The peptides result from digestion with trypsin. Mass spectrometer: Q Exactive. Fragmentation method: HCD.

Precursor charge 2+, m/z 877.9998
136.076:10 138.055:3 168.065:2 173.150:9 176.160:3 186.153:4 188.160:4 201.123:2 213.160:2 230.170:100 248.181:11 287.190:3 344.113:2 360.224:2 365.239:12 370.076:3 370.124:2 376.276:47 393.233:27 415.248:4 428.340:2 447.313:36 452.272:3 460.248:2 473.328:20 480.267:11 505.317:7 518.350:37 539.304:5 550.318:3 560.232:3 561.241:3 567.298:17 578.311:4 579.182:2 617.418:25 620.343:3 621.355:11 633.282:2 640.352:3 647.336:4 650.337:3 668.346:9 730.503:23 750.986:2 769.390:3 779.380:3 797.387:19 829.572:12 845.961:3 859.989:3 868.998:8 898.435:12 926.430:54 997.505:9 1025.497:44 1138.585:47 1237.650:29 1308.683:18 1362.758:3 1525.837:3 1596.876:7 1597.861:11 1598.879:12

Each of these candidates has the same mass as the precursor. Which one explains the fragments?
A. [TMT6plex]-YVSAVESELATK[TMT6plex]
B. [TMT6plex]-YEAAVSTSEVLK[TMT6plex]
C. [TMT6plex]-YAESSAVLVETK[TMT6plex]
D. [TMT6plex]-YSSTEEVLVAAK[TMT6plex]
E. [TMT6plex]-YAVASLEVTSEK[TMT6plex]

Candidate D. Looking at matched b and y ions, we get 3 for A, 3 for B, 3 for C, 17 for D and 4 for E.

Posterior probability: 0.99
Marked peaks: 376.276 = y1+, 447.313 = y2+, 518.350 = y3+, 617.418 = y4+, 730.503 = y5+, 829.572 = y6+, 1362.758 = y11+, 393.233 = b1+, 480.267 = b2+, 567.298 = b3+, 668.346 = b4+, 797.387 = b5+, 926.430 = b6+, 1025.497 = b7+, 1138.585 = b8+, 1237.650 = b9+, 1308.683 = b10+, 650.337 = b4-H2O+, 779.380 = b5-H2O+, 365.239 = a1+, 452.272 = a2+, 539.304 = a3+, 640.352 = a4+, 769.390 = a5+, 898.435 = a6+, 997.505 = a7+, 868.998 = p-H2O++, 213.160 = int(VL), 136.076 = imm. Y, 230.170 = intact tag